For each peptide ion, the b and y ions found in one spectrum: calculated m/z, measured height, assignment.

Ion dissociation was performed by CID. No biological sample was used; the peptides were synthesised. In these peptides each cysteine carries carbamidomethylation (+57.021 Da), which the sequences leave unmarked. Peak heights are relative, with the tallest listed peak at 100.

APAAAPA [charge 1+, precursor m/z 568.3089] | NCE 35
169.10;10.00 = b2
240.13;24.00 = b3
258.14;100.00 = y3
311.17;58.01 = b4
329.18;18.99 = y4
382.21;2.00 = b5
400.22;3.00 = y5
479.26;30.00 = b6
497.27;7.00 = y6

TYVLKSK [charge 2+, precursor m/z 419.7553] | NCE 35
234.14;4.00 = y2
238.17;9.00 = y4^2
265.12;37.01 = b2
287.70;2.00 = y5^2
362.24;6.00 = y3
364.19;10.00 = b3
369.23;5.00 = y6^2
475.32;31.01 = y4
477.27;2.00 = b4
574.39;100.00 = y5
692.40;2.00 = b6
737.46;3.00 = y6

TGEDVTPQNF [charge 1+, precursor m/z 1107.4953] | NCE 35
505.24;100.00 = y4
603.26;4.00 = b6
606.29;30.00 = y5
700.31;2.00 = b7
705.36;2.00 = y6
828.37;6.00 = b8
942.42;17.00 = b9
949.43;3.00 = y8

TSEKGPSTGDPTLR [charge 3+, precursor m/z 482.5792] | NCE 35
175.12;5.00 = y1
189.09;17.50 = b2
243.66;47.51 = y4^2
288.20;2.50 = y2
301.17;10.00 = y5^2
318.13;2.50 = b3
329.68;2.50 = y6^2
380.20;12.50 = y7^2
389.25;10.00 = y3
394.69;7.50 = b8^2
423.72;7.50 = y8^2
446.22;7.50 = b4
472.25;15.00 = y9^2
486.30;22.50 = y4
500.76;5.00 = y10^2
503.25;2.50 = b5
564.80;12.50 = y11^2
600.30;2.50 = b6
601.33;20.00 = y5
629.33;100.00 = y12^2
658.35;25.00 = y6
672.84;30.00 = y13^2
687.33;10.00 = b7
759.40;5.00 = y7
788.38;5.00 = b8
845.40;2.50 = b9
960.43;12.50 = b10

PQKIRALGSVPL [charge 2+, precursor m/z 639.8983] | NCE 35
226.12;3.00 = b2
229.15;35.01 = y2
328.22;3.00 = y3
467.30;3.00 = b4
472.28;1.00 = y5
476.29;3.00 = b9^2
525.82;62.01 = b10^2
527.34;4.00 = y10^2
574.35;12.00 = b11^2
585.36;1.00 = y6
591.37;2.00 = y11^2
623.40;4.00 = b5
694.44;2.00 = b6
807.52;9.00 = b7
812.50;3.00 = y8
864.54;3.00 = b8
925.58;5.00 = y9
951.57;5.00 = b9
1050.64;100.00 = b10
1053.68;7.00 = y10

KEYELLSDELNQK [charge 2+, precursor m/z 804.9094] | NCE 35
258.14;9.00 = b2
275.17;5.00 = y2
373.69;1.00 = y6^2
389.21;16.00 = y3
417.20;3.00 = y7^2
421.21;7.00 = b3
502.30;18.99 = y4
530.29;2.00 = y9^2
550.25;14.00 = b4
554.26;2.00 = b9^2
594.81;3.00 = y10^2
631.34;56.01 = y5
663.33;29.00 = b5
667.83;4.00 = b11^2
676.34;4.00 = y11^2
731.86;11.00 = b12^2
740.86;12.00 = y12^2
746.37;32.01 = y6
776.42;66.02 = b6
833.40;100.00 = y7
863.45;17.00 = b7
946.48;81.01 = y8
978.48;42.99 = b8
1059.57;47.00 = y9
1107.52;24.00 = b9
1188.61;18.99 = y10
1220.60;25.00 = b10
1334.65;16.00 = b11
1351.67;34.01 = y11
1462.71;13.00 = b12
1480.72;28.00 = y12

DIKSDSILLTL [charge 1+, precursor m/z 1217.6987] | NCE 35
357.21;1.00 = b3
444.25;3.00 = b4
559.27;10.00 = b5
646.30;3.00 = b6
759.39;20.00 = b7
861.49;1.00 = y8
872.47;34.01 = b8
985.56;100.00 = b9
989.59;10.00 = y9
1086.60;77.98 = b10
1102.67;23.00 = y10

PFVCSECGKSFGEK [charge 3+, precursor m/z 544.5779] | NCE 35
245.13;13.00 = b2
333.18;1.00 = y3
344.20;4.00 = b3
376.70;2.00 = y7^2
456.72;6.00 = y8^2
480.25;2.00 = y4
504.23;3.00 = b4
533.23;3.00 = b9^2
564.75;7.00 = y10^2
567.28;5.00 = y5
591.26;1.00 = b5
644.77;37.01 = y11^2
678.79;1.00 = b12^2
694.30;100.00 = y12^2
695.37;15.00 = y6
720.30;2.00 = b6
743.31;3.00 = b13^2
752.39;6.00 = y7
767.84;48.00 = y13^2
912.42;3.00 = y8
1128.50;2.00 = y10

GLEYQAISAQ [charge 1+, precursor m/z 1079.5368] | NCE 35
463.22;1.00 = b4
489.27;4.00 = y5
591.28;4.00 = b5
617.33;6.00 = y6
662.31;21.00 = b6
775.40;89.01 = b7
780.39;4.00 = y7
862.43;42.99 = b8
909.43;2.00 = y8
933.47;100.00 = b9

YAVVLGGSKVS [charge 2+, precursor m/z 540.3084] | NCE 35
205.12;5.00 = y2
235.11;3.00 = b2
333.21;2.00 = y3
334.18;5.00 = b3
423.26;1.00 = y9^2
433.24;9.00 = b4
438.25;32.01 = b9^2
458.78;6.00 = y10^2
477.27;5.00 = y5
487.79;100.00 = b10^2
534.29;8.00 = y6
546.33;4.00 = b5
603.35;5.00 = b6
647.37;10.00 = y7
660.37;1.00 = b7
746.44;5.00 = y8
747.40;5.00 = b8
845.51;3.00 = y9
875.50;60.01 = b9
974.57;31.01 = b10